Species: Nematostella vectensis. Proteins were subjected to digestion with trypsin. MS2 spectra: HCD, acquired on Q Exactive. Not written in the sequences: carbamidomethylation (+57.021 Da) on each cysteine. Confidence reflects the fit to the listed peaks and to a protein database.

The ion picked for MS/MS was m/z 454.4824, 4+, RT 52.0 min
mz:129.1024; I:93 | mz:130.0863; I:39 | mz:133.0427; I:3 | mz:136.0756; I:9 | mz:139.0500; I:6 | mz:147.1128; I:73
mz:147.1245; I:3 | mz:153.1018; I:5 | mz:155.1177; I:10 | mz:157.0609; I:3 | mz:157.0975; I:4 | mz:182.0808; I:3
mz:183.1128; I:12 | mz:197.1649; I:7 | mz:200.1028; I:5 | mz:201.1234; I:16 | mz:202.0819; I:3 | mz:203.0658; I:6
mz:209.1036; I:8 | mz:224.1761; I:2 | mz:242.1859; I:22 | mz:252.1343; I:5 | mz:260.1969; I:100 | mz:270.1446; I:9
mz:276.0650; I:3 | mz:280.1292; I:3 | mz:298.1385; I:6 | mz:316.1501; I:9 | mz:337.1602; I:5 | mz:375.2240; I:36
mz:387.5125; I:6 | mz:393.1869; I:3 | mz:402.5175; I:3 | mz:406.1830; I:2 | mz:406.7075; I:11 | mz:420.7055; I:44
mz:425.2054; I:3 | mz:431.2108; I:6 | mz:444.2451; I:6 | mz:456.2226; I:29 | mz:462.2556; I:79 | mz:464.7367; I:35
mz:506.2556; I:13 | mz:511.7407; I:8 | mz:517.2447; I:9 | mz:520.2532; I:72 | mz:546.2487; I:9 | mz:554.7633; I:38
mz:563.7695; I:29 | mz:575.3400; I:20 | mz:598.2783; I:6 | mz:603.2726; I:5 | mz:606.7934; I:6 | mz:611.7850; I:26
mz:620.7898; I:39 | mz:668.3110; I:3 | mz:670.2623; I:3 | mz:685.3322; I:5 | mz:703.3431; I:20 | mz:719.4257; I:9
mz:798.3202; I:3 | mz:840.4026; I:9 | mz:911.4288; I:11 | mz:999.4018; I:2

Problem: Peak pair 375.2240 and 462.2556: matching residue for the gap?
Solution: It works out to 87.0316, which fits serine (S) (residue mass 87.0320).

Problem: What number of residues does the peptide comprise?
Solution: 16 residues.

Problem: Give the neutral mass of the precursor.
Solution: It comes to 1813.900 Da, via (m/z − 1.00728) × 4.

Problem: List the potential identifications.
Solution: KLCDSVHAQSNLSDIK
Confidence: 99%

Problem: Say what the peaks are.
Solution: y1 (147.1128); y2 (260.1969); y3 (375.2240); y4 (462.2556); y5 (575.3400); b2 (242.1859); b4 (517.2447); b6 (703.3431); b7 (840.4026); b7^2 (420.7055); b8^2 (456.2226); b9^2 (520.2532); b10^2 (563.7695); b11^2 (620.7898); y1-H2O (129.1024); y1-NH3 (130.0863); y4-H2O (444.2451); b2-H2O (224.1761); b6-H2O (685.3322); b9-NH3^2 (511.7407); b10-H2O^2 (554.7633); b11-H2O^2 (611.7850); internal LS-H2O (183.1128); internal AQ (200.1028); internal LS (201.1234); internal SN (202.0819); internal DS (203.0658); internal HA (209.1036); internal CD (276.0650); internal LSD-H2O (298.1385); internal LSD (316.1501); internal HAQ (337.1602); immonium C(cam) (133.0427)

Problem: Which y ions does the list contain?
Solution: y1, y2, y3, y4 and y5.

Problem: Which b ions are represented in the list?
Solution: b2, b4, b6, b7, b8, b9, b10 and b11.